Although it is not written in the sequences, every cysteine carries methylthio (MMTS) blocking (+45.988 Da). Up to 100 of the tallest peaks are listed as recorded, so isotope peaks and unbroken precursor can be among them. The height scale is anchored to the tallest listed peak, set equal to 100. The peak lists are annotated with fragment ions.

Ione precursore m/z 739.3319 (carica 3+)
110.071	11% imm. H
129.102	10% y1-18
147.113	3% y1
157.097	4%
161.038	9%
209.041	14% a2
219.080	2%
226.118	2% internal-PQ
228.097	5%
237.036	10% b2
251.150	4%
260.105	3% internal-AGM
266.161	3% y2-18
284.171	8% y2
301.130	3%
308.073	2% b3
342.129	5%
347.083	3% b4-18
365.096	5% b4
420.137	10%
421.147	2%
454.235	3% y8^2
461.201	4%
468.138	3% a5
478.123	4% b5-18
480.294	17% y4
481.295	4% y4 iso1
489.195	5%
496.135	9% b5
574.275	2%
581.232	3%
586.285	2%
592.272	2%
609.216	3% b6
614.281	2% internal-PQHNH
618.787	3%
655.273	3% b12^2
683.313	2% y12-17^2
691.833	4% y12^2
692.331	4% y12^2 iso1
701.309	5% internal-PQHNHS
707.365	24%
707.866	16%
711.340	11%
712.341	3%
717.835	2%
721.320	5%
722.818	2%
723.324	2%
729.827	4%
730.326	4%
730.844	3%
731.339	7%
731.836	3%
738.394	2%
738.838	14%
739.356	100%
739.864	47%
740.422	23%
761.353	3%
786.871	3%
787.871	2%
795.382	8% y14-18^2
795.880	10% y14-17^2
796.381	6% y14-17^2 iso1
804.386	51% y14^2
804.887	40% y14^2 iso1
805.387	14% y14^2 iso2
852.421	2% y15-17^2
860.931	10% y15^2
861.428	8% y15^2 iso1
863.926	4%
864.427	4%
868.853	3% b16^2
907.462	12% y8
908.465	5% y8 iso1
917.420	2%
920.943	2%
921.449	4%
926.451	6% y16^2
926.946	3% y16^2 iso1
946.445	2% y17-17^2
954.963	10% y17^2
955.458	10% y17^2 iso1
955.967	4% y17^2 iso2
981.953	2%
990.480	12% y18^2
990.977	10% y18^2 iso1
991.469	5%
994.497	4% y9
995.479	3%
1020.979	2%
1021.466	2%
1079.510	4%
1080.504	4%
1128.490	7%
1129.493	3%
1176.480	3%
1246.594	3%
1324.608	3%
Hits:
* SCAGMIPQHNHSPQSDPVHK	secure
PTMs: only the fixed ones
Molecular formula: C91H142N30O29S3
Error: +0.8 ppm
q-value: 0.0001
Source protein: Ferric-chelate reductase 1 (Frrs1, A0A8I6A9S0)
Stretches of unproven order: S1-C2, P7-Q8, H9-H11, P13-D16, P17-V18

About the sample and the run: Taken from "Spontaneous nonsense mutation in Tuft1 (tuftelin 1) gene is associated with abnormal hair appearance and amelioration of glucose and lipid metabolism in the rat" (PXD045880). The biological material was derived from Rattus norvegicus. Recorded for this sample: strain: BXH6 recombinant inbred; material: liver; genotype: Tuft1 nonsense mutant. The peptides come from proteins digested with trypsin. Instrument: Orbitrap Exploris 480; fragmentation: HCD.